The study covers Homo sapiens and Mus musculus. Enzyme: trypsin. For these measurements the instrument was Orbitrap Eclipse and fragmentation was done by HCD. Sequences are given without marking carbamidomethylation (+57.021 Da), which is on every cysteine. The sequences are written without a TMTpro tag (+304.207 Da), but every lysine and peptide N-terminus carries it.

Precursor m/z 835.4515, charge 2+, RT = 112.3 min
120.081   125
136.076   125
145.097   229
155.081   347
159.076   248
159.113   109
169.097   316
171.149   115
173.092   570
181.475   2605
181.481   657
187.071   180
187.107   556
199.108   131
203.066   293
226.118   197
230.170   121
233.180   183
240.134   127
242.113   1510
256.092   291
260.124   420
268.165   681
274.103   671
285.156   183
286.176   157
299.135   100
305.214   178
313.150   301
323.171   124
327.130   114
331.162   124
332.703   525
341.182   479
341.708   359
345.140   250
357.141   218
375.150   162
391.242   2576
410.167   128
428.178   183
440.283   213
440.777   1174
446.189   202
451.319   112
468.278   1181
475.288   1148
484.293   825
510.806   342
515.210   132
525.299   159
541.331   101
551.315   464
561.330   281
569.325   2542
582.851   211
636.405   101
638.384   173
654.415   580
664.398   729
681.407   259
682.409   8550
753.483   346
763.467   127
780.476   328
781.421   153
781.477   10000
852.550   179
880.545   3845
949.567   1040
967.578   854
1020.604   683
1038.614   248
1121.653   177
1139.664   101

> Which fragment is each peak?
y2+ +AP at 187.107 | b1+ +Y at 468.278 | b2+ +T at 569.325 | b3+ +I at 682.409 | b4+ +V at 781.477 | b5+ +V at 880.545 | b6+ +S at 967.578 | b7+ +A at 1038.614 | b8+ +T at 1139.664 | y2-H2O+ at 169.097 | y3-H2O+ at 240.134 | b2-H2O+ at 551.315 | b3-H2O+ at 664.398 | b4-H2O+ at 763.467 | b6-H2O+ at 949.567 | b7-H2O+ at 1020.604 | b8-H2O+ at 1121.653 | a1+ at 440.283 | a2+ at 541.331 | a3+ at 654.415 | a4+ at 753.483 | a5+ at 852.550 | internal AT-CO at 145.097 | internal AT-H2O at 155.081 | internal SA at 159.076 | internal AT at 173.092 | internal DA at 187.071 | internal SD at 203.066 | internal SAT-H2O at 242.113 | internal ASD-H2O at 256.092 | internal SAT at 260.124 | internal VVS-H2O at 268.165 | internal ASD at 274.103 | internal VVS at 286.176 | internal SATA at 331.162 | internal ASDA at 345.140 | internal TASD at 375.150 | immonium Y at 136.076 | tag ion at 305.214

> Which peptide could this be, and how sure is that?
YTIVVSATASDAAP
Confidence: near certain, 99%